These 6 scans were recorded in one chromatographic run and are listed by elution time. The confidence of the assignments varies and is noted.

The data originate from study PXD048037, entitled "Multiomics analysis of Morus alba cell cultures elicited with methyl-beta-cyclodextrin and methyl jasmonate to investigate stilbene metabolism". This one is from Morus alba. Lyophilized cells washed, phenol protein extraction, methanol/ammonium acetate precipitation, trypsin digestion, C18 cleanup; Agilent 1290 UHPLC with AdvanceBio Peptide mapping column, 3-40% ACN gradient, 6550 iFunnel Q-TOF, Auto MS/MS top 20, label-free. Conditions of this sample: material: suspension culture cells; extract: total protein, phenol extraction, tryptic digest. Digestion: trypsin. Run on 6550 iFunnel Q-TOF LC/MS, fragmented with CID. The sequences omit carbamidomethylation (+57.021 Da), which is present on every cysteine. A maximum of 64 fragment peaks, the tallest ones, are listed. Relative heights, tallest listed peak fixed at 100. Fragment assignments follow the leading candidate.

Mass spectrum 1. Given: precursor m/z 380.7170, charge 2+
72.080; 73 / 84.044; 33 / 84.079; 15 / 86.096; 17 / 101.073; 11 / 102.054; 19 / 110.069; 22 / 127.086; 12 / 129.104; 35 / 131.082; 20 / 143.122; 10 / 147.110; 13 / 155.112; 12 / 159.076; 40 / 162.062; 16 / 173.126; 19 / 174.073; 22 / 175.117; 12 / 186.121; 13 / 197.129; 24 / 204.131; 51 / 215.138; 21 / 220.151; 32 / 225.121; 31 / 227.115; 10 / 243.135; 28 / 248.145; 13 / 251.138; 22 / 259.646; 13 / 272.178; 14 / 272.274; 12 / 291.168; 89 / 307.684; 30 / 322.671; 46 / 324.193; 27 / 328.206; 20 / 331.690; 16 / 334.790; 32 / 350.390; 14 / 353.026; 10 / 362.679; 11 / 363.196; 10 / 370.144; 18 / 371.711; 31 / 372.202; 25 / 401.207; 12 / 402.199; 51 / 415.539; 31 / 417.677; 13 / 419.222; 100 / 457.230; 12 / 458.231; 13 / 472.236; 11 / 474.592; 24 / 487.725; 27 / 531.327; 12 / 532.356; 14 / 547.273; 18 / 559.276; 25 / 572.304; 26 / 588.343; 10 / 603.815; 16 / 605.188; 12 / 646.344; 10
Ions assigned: 147.110 (y1 +K), 204.131 (y2 +G), 291.168 (y3 +S), 419.222 (y4 +Q), 259.646 (y5^2+ +V), 243.135 (b2 +EL), 186.121 (y2-H2O), 401.207 (y4-H2O), 402.199 (y4-NH3), 251.138 (y5-NH3^2+), 307.684 (y6-NH3^2+), 225.121 (b2-H2O), 324.193 (b3-H2O), 102.054 (a1), 215.138 (a2), 371.711 (p-H2O^2+), 372.202 (p-NH3^2+), 72.080 (immonium V), 84.044 (immonium E-H2O), 84.079 (immonium K-NH3), 86.096 (immonium L/I)
Shortlist:
1. ELVQSGK: 0.40
2. TAGVK[+43.0058]NK: 0.25
Precursor neutral mass: 759.419 Da

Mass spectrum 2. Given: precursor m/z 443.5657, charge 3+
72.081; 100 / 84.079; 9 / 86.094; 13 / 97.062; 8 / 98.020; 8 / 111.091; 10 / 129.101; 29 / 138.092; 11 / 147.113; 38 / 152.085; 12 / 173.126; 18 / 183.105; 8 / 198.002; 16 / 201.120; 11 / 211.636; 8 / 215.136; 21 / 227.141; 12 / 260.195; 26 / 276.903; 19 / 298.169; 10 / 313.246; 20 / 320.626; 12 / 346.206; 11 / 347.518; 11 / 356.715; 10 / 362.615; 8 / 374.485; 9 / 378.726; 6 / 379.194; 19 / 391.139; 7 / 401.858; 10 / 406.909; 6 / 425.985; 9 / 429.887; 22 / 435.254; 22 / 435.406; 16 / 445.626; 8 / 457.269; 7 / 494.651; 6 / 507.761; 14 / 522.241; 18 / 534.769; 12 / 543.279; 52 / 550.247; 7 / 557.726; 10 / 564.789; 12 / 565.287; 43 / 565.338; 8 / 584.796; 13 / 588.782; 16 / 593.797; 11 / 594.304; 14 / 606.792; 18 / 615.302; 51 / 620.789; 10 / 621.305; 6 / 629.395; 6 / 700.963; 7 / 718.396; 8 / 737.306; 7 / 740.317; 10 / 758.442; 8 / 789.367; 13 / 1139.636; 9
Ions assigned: 147.113 (y1 +K), 260.195 (y2 +L), 507.761 (y8^2+), 564.789 (y9^2+ +N), 615.302 (y10^2+ +T), 201.120 (b2 +VT), 129.101 (y1-H2O), 606.792 (y10-NH3^2+), 173.126 (a2), 72.081 (immonium V), 84.079 (immonium K-NH3), 86.094 (immonium L/I)
Shortlist:
1. VTNSEHK[+43.0058]TELK: 0.85
Formula: C55H93N17O21
Matched intensity: 34%
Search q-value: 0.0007
Protein: Stilbene synthase 5 (STS5, A0A1B2LQT1)
Precursor neutral mass: 1327.675 Da

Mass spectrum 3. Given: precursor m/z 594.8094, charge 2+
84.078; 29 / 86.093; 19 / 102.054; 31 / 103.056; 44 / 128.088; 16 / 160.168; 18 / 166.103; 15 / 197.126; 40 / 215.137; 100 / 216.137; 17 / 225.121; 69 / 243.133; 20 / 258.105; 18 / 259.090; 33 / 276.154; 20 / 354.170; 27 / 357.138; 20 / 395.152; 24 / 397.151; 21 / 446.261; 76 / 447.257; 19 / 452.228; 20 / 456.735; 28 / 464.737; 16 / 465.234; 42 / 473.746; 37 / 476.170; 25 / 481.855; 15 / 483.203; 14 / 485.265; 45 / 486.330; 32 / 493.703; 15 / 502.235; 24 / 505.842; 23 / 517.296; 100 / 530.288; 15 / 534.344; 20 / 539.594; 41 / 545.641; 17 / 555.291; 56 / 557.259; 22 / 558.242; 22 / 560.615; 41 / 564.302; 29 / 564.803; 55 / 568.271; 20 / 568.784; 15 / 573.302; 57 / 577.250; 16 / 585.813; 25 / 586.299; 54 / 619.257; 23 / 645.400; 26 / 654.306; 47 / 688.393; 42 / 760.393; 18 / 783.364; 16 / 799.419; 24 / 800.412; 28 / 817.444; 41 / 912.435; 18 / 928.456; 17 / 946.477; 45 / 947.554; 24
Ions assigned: 276.154 (y2 +EK), 446.261 (y4 +GL), 517.296 (y5 +A), 688.393 (y6 +K[+43.0058]), 817.444 (y7 +E), 946.477 (y8 +E), 473.746 (y8^2+), 530.288 (y9^2+ +I), 243.133 (b2 +EI), 799.419 (y7-H2O), 800.412 (y7-NH3), 928.456 (y8-H2O), 464.737 (y8-H2O^2+), 465.234 (y8-NH3^2+), 225.121 (b2-H2O), 354.170 (b3-H2O), 483.203 (b4-H2O), 654.306 (b5-H2O), 783.364 (b7-NH3), 102.054 (a1), 215.137 (a2), 585.813 (p-H2O^2+), 586.299 (p-NH3^2+), 259.090 (int EE)
Shortlist:
1. EIEEK[+43.0058]AGLEK: 0.90
Formula: C50H85N13O20
Matched intensity: 47%
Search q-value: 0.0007
Precursor neutral mass: 1187.604 Da

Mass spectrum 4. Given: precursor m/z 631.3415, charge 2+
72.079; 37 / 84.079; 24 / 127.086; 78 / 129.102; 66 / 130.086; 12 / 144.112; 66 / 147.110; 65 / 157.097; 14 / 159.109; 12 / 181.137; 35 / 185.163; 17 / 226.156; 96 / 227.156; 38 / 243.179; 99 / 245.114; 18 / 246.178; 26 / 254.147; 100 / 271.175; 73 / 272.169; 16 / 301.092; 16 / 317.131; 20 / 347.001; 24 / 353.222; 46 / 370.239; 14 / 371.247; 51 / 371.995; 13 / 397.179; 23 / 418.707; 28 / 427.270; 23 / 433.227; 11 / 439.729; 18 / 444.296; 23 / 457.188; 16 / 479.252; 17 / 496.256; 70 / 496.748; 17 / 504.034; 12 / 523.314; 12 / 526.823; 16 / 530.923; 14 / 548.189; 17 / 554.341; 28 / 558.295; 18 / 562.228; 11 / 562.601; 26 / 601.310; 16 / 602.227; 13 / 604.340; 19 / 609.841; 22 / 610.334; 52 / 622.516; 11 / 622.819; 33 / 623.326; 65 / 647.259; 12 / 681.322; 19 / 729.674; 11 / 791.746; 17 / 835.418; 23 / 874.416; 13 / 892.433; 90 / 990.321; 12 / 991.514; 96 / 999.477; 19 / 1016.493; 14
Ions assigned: 147.110 (y1 +K), 246.178 (y2 +V), 604.340 (y5 +CVV), 835.418 (y7 +CA), 892.433 (y8 +G), 991.514 (y9 +V), 496.256 (y9^2+), 271.175 (b2 +K[+43.0058]V), 370.239 (b3 +V), 427.270 (b4 +G), 1016.493 (b9), 558.295 (b10^2+ +V), 129.102 (y1-H2O), 130.086 (y1-NH3), 254.147 (b2-NH3), 353.222 (b3-NH3), 999.477 (b9-NH3), 144.112 (a1), 243.179 (a2), 622.819 (p-NH3^2+), 157.097 (int VG), 72.079 (immonium V), 84.079 (immonium K-NH3)
Shortlist:
1. K[+43.0058]VVGCACVVVK: 0.85
Formula: C53H96N16O15S2
Matched intensity: 52%
Protein: 40S ribosomal protein S12 (L484_013506, W9R0I8)
Precursor neutral mass: 1260.668 Da

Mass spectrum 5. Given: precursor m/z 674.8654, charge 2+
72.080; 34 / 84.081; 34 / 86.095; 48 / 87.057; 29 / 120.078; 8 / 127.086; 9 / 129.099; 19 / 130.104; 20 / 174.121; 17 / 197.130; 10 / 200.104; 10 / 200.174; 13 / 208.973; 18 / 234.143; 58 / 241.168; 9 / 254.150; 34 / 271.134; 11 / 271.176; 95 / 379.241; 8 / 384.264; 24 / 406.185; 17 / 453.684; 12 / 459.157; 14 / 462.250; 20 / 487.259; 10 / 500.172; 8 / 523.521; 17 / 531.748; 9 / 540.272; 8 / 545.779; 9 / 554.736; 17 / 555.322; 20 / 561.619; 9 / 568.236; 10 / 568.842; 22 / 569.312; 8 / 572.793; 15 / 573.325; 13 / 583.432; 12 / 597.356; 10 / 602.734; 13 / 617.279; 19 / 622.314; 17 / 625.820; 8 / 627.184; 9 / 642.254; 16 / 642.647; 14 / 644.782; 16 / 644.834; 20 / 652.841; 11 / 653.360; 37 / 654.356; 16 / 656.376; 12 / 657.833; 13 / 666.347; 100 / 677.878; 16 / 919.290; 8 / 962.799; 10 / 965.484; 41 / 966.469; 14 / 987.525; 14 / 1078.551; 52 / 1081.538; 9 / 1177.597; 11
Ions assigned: 234.143 (y2 +SK), 462.250 (y4 +EV), 666.347 (y6 +GF), 965.484 (y9 +GNQ), 1078.551 (y10 +L), 271.176 (b2 +VK[+43.0058]), 384.264 (b3 +L), 555.322 (b5 +GN), 254.150 (b2-NH3), 72.080 (immonium V), 84.081 (immonium K-NH3), 86.095 (immonium L/I), 120.078 (immonium F)
Shortlist:
1. VK[+43.0058]LGNQGFEVSK: 0.80
2. [+43.0058]-VKLGNQGFEVSK: 0.10
Protein: Putative aldo-keto reductase 1 (L484_024588, W9RQW4)
Precursor neutral mass: 1347.716 Da

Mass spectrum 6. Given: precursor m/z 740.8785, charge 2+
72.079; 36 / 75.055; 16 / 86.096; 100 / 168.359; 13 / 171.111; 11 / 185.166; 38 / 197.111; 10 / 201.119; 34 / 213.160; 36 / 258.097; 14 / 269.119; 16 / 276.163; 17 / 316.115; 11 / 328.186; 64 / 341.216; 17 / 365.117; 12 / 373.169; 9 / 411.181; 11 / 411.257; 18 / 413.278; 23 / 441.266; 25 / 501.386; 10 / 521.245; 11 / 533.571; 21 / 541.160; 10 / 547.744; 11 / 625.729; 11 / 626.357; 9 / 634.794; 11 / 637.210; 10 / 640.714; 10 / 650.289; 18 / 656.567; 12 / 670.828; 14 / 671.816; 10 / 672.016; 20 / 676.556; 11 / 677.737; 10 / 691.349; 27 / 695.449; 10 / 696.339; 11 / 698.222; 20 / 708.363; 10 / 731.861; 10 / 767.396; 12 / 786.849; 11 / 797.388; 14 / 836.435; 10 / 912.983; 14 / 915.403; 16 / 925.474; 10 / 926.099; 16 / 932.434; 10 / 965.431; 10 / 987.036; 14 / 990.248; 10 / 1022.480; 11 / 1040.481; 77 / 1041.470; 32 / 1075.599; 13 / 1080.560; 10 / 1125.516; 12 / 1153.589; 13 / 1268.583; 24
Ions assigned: 276.163 (y2 +TR), 696.339 (y5 +CFL), 797.388 (y6 +T), 925.474 (y8 +GA), 1040.481 (y9 +N[+0.9840]), 1153.589 (y10 +I), 1268.583 (y11 +D), 634.794 (y11^2+), 691.349 (y12^2+ +L), 213.160 (b2 +VL), 328.186 (b3 +D), 441.266 (b4 +I), 1022.480 (y9-H2O), 767.396 (b8-H2O), 185.166 (a2), 731.861 (p-H2O^2+), 72.079 (immonium V), 86.096 (immonium L/I)
Shortlist:
1. VLDIN[+0.9840]GATCFLTR: 0.95
Formula: C64H105N17O21S
Matched intensity: 46%
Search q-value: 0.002
Protein: Aminomethyltransferase (L484_014190, W9RJW9)
Precursor neutral mass: 1479.742 Da